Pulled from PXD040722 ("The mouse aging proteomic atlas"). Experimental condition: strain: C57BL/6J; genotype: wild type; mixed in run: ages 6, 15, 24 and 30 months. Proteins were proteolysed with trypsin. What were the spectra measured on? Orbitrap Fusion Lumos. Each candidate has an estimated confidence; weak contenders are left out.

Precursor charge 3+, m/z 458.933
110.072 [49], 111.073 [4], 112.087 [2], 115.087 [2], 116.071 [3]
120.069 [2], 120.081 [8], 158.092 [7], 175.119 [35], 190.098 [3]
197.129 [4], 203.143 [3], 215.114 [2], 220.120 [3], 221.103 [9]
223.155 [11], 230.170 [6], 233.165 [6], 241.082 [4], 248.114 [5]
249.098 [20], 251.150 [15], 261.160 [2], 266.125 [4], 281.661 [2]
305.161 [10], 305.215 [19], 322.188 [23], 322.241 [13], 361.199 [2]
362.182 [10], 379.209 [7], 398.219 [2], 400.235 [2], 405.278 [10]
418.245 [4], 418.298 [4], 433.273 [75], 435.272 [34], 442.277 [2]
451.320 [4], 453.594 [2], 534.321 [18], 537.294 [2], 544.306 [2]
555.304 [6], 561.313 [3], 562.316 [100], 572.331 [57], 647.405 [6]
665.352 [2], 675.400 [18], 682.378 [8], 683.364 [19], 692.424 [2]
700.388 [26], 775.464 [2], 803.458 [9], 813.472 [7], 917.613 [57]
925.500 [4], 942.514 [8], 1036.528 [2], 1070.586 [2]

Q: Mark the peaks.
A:
110.072	immonium H
111.073	immonium H isotope
112.087	immonium R-NH3
120.081	immonium F
158.092	y1-NH3
175.119	y1
223.155	internal-HL-CO
233.165	internal-LF-CO
251.150	internal-HL
261.160	internal-LF
266.125	internal-QH
305.161	y2-NH3
305.215	whole tag
322.188	y2
379.209	internal-IQH
398.219	internal-HLF
405.278	a1
418.245	y3-NH3
433.273	b1
435.272	y3
534.321	a2
544.306	b2-H2O
555.304	y4-NH3
562.316	b2
572.331	y4
647.405	a3
675.400	b3
683.364	y5-NH3
700.388	y5
775.464	a4
803.458	b4
813.472	y6
942.514	y7

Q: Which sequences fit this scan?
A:
* [TMTpro]-QEIQHLFR 99%

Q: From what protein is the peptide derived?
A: Dolichyl-diphosphooligosaccharide--protein glycosyltransferase subunit 2 (Rpn2, Q9DBG6), residues 524 to 531.

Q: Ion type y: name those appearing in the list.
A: y1, y2, y3, y4, y5, y6 and y7.